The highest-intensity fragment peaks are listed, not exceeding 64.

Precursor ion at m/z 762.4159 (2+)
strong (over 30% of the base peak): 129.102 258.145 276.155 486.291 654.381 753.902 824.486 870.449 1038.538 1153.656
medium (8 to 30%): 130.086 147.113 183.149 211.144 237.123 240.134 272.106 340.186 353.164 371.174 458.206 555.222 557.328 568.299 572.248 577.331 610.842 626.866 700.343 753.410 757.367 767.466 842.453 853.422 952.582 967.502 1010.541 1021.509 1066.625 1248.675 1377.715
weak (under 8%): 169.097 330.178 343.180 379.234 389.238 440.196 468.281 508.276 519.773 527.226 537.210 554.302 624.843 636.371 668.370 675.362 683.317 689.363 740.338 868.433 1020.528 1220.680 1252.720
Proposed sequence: C(pyrocam)KVSNKGLPAPIEK 0.75; else anything else 0.25
Neutral mass: 1522.817 Da
Fragment matches: 129.102 = y1-H2O; 130.086 = y1-NH3; 147.113 = y1; 169.097 = PA internal; 183.149 = LP-CO internal; 211.144 = LP internal; 258.145 = y2-H2O; 272.106 = b2; 276.155 = y2; 330.178 = SNK internal; 340.186 = PIE internal; 343.180 = a3; 353.164 = b3-H2O; 371.174 = b3; 379.234 = LPAP internal; 389.238 = y3; 440.196 = b4-H2O; 458.206 = b4; 468.281 = y4-H2O; 486.291 = y4; 508.276 = PAPIE internal; 519.773 = b10^2; 555.222 = b5-NH3; 557.328 = y5; 568.299 = b11^2; 572.248 = b5; 577.331 = y11^2; 624.843 = b12^2; 626.866 = y12^2; 636.371 = y6-H2O; 654.381 = y6; 683.317 = b6-NH3; 689.363 = b13^2; 700.343 = b6; 740.338 = b7-NH3; 753.410 = prec-H2O^2; 753.902 = prec-NH3^2; 757.367 = b7; 767.466 = y7; 824.486 = y8; 842.453 = a8; 853.422 = b8-NH3; 870.449 = b8; 952.582 = y9; 967.502 = b9; 1010.541 = a10; 1020.528 = b10-H2O; 1021.509 = b10-NH3; 1038.538 = b10; 1066.625 = y10; 1153.656 = y11; 1220.680 = a12; 1248.675 = b12; 1252.720 = y12; 1377.715 = b13

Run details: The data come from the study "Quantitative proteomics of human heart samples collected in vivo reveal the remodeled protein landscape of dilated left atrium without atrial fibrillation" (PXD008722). Species sampled: Homo sapiens. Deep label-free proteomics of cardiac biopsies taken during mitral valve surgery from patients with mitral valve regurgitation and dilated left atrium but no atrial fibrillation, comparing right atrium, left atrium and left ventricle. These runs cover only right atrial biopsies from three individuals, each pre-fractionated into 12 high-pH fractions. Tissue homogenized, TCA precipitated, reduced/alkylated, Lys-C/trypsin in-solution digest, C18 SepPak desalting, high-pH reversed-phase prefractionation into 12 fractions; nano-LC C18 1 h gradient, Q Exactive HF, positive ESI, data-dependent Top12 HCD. Sample details: material: right atrium biopsy; clinical group: mitral valve regurgitation; fraction: 2. The sample was digested using trypsin. The experiment used HCD for fragmentation.